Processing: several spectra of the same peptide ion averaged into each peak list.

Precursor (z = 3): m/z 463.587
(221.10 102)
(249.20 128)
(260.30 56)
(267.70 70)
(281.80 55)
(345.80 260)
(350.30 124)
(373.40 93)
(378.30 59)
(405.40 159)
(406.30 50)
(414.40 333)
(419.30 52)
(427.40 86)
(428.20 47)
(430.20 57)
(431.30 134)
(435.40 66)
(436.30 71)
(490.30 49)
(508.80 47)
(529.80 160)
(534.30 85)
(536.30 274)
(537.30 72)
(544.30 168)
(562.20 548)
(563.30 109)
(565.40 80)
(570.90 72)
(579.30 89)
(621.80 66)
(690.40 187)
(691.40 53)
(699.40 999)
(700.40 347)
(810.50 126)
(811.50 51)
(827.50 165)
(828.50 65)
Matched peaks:
- 260.30: y2
- 373.40: y3
- 536.30: y4
- 699.40: y5
- 827.50: y6
- 414.40: y6^2
- 570.90: y9^2
- 249.20: b2
- 378.30: b3
- 562.20: b5
- 281.80: b5^2
- 690.40: b6
- 345.80: b6^2
- 427.40: b7^2
- 508.80: b8^2
- 565.40: b9^2
- 621.80: b10^2
- 810.50: y6-NH3
- 431.30: b4-H2O
- 544.30: b5-H2O
- 221.10: a2
- 350.30: y5^2 or a3
- 537.30: y4 M+1
- 563.30: b5 M+1
- 691.40: b6 M+1
- 700.40: y5 M+1
- 811.50: y6-NH3 M+1
- 828.50: y6 M+1
First choice: TFEAIQYYLLK [very high]
Elemental formula: C68H101N13O18; Calculated mass: 1387.7388 Da; Explained intensity: 84%; Bonds covered: 8 of 10; From protein: Ribonucleoside-diphosphate reductase 1 subunit alpha (nrdA, P00452); Position in protein: 543-553; Species: Escherichia coli

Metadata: Sampled organism(s): Escherichia coli. Dissociation method: CID. Fragment m/z values are accurate only to about 0.5.